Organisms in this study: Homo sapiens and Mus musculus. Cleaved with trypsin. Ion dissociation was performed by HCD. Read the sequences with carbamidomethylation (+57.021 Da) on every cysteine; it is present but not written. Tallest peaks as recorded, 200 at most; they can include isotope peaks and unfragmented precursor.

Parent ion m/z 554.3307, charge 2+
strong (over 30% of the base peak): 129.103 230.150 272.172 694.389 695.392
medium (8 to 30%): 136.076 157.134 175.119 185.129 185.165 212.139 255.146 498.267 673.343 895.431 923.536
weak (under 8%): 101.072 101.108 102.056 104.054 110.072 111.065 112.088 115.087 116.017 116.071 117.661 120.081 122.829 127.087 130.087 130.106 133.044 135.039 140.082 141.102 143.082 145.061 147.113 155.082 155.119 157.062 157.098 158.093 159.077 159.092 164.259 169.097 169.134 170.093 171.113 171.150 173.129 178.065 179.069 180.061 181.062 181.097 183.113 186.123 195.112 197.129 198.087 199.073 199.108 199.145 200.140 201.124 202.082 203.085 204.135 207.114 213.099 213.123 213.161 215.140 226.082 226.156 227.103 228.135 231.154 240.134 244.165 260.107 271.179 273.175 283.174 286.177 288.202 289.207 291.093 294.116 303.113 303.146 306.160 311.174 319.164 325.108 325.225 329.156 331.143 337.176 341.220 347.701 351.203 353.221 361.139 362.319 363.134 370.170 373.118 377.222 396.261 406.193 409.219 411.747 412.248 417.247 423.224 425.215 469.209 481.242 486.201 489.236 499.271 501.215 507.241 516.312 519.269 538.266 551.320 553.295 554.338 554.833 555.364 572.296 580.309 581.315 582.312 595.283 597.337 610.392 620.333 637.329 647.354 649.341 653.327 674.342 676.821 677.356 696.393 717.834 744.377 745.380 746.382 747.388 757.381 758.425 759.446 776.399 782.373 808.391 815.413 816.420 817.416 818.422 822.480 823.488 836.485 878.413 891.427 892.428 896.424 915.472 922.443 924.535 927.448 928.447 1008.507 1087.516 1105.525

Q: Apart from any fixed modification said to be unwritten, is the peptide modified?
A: No, there is none to report.

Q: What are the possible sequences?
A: ALTKPVPEPR
Probability correct: 99%

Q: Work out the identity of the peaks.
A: Imm-K at 101.108, Imm-E at 102.056, Imm-R-NH3 at 112.088, a2 at 157.134, y1-NH3 at 158.093, y1 at 175.119, b2 at 185.129, y2-NH3 at 255.146, y2 at 272.172, y2 isotope at 273.175, b3 at 286.177, int. KPV at 325.225, y6 2+ at 347.701, b4-H2O at 396.261, y7 2+ at 411.747, y7 2+ isotope at 412.248, int. PVPE at 423.224, y4-NH3 at 481.242, y4 at 498.267, y4 isotope at 499.271, y5-NH3 at 580.309, y5 at 597.337, b6 at 610.392, y6 at 694.389, y6 isotope at 695.392, y6 2nd isotope at 696.393, y7 at 822.480, y7 isotope at 823.488, b8 at 836.485, y8 at 923.536, y8 isotope at 924.535